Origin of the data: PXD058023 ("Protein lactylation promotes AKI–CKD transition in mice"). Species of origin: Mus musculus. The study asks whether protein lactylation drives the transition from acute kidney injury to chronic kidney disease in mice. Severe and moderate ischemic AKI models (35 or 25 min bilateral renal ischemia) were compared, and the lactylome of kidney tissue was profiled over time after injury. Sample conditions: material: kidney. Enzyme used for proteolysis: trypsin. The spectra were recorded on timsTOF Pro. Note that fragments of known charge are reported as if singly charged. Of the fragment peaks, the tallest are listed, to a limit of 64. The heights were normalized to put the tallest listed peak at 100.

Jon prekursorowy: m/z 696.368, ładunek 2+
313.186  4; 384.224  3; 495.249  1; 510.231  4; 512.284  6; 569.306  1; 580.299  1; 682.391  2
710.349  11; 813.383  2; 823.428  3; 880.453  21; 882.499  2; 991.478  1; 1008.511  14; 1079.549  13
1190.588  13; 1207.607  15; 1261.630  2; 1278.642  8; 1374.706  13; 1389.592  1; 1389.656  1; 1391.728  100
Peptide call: IAQAQGLK[Lactyl]DGYR (high, 90%)
PTMs: lactylation on K8; Formula: C60H98N18O20; Calculated mass: 1390.7205 Da; Explained intensity: 92%; Backbone bonds with an ion: 8 of 11; Protein match: Adenosine 5'-monophosphoramidase HINT2 (Hint2, Q9D0S9); Protein positions: 121-132; Organism: Mus musculus; Neutral mass: 1390.721 Da; Residues the ladder does not order: D9-R12
Peak identities:
  510.231 y4
  710.349 y5
  823.428 y6
  880.453 y7
  1008.511 y8
  1079.549 y9
  1207.607 y10
  1278.642 y11
  313.186 b3
  384.224 b4
  512.284 b5
  569.306 b6
  682.391 b7
  882.499 b8
  991.478 y8-NH3
  1190.588 y10-NH3
  1261.630 y11-NH3
  1391.728 precursor